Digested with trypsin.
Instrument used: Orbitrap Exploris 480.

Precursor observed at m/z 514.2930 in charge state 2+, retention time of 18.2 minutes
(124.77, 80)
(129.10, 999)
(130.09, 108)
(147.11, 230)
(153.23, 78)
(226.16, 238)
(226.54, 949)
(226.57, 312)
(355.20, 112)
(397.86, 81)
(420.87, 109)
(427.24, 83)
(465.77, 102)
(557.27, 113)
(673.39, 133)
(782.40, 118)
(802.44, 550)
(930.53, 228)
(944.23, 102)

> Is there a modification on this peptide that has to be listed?
None to report.

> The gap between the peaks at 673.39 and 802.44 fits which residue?
Gap 129.05: glutamate (E), residue mass 129.04.

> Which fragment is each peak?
{"129.10": "y1-H2O+", "130.09": "y1-NH3+", "147.11": "y1+", "226.16": "b2+", "355.20": "b3+", "465.77": "y8++", "673.39": "y6+", "782.40": "b7+", "802.44": "y7+", "930.53": "y8+"}

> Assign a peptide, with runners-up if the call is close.
PKEVEQAVK
Certainty: near certain, 99%

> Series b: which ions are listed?
b2, b3 and b7.

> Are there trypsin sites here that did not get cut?
1 missed, following K2.